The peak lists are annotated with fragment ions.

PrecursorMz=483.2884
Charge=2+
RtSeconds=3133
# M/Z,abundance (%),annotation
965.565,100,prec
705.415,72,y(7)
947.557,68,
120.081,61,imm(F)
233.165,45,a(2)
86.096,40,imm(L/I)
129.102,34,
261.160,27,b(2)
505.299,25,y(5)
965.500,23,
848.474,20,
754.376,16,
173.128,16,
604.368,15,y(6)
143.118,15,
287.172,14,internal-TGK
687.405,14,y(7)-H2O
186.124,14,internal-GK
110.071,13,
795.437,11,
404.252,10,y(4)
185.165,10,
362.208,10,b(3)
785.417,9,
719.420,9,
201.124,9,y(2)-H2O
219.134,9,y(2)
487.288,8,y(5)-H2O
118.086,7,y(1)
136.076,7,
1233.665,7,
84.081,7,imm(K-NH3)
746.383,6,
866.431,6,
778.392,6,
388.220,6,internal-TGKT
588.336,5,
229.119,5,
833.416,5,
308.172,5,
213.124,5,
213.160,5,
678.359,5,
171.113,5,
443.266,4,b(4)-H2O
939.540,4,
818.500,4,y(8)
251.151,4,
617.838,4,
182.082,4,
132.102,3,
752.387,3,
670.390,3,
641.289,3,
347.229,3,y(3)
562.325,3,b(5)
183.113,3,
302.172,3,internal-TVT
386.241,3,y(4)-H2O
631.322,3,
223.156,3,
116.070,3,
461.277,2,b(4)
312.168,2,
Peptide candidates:
- FLTVTGKTV	0.99
Calculated mass: 964.5593 Da
Intensity explained: 59%
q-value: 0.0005
Taxon: Homo sapiens

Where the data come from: The sample was taken from Homo sapiens. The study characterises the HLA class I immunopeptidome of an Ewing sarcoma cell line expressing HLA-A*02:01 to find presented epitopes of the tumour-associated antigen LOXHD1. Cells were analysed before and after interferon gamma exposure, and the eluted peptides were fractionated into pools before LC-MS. Experimental condition: run type: fraction series; strain: SK-N-MC expressing HLA-A*02:01; material: cells; health: Ewing sarcoma; treatment: untreated; extract: HLA class I peptides (bb7.2 immunoprecipitation); fraction: 8. No digest: the peptides were measured without adding a protease. The mass spectrometer was Orbitrap Fusion.